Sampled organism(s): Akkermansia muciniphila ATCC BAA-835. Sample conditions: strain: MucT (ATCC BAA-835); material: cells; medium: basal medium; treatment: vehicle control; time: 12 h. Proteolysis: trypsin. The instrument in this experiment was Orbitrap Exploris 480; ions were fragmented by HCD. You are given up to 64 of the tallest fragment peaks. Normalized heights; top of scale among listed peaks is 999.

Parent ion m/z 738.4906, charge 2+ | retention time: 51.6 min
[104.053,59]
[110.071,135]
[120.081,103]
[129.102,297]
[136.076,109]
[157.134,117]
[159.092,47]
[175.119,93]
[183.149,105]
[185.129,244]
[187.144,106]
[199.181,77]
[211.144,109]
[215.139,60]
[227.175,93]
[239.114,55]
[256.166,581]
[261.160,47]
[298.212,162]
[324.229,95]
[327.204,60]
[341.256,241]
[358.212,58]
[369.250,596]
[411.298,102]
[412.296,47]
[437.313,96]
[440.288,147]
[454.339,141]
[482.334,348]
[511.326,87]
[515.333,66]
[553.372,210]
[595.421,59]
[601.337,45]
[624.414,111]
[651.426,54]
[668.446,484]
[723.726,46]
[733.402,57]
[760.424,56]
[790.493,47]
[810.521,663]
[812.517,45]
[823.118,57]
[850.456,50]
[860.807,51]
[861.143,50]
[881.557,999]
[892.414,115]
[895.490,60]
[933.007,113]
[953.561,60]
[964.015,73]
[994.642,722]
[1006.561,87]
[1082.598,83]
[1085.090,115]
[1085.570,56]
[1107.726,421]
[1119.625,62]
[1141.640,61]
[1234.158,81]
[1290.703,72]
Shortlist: {"LAAILLAAAPLGLIR": "99%"}
Modified residues: none | Molecular formula: C70H126N18O16 | Calculated monoisotopic mass: 1474.9599 Da | Share of listed intensity explained: 65% | Cleavages seen: 8 of 14 | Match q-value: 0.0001 | From protein: Short-chain dehydrogenase/reductase SDR (Amuc_0363, B2UMZ6) | Precursor neutral mass: 1474.967 Da | Residues the ladder does not order: L1-A2, P10-I14
Peak annotations:
157.134 → a2
175.119 → y1
183.149 → int(PL-CO)
185.129 → b2
199.181 → int(IL-CO)
211.144 → int(PL)
227.175 → int(IL)
256.166 → b3
298.212 → int(AIL)
327.204 → int(LAAA)
341.256 → a4
369.250 → b4
411.298 → int(AILL)
454.339 → a5
482.334 → b5
595.421 → b6
651.426 → y6-NH3
668.446 → y6
810.521 → y8
881.557 → y9
994.642 → y10
1107.726 → y11
Further peaks fit a co-eluting peptide: HTLPEGLATTLEYFKGILGR [z=3] - b2 239.114, y5 515.333, y7 790.493, y8 953.561, y9 1082.598